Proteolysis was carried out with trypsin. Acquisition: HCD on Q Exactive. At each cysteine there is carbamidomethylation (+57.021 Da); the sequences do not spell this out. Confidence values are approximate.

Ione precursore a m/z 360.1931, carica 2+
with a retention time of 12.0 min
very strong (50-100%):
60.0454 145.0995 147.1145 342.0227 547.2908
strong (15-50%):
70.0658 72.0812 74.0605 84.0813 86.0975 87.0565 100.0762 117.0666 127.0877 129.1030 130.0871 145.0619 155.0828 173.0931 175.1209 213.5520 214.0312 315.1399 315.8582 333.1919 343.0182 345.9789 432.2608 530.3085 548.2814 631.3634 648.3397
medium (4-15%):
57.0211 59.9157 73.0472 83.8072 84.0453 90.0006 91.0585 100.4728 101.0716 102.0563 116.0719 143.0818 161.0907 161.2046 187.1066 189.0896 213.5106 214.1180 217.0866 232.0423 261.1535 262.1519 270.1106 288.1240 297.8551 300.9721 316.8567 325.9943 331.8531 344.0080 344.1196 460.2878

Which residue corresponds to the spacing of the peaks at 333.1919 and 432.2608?
Measured gap 99.0689 versus residue mass 99.0684: a match to valine (V).

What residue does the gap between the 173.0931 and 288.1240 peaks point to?
The gap is 115.0309, which matches aspartate (D), residue mass 115.0269.

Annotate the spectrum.
y5: 547.2908
immonium S: 60.0454
a2: 145.0995
y4: 432.2608
y3: 333.1919
b2: 173.0931
y1: 175.1209
immonium V: 72.0812
immonium T: 74.0605
y6: 648.3397
b2-H2O: 155.0828
b3: 288.1240
y2: 262.1519
b3-H2O: 270.1106

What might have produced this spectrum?
1. ATDVASR | 99%

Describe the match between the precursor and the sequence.
The calculated m/z equals 360.1878; accordingly, the error equals +14.8 ppm.

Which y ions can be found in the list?
y1, y2, y3, y4, y5 and y6.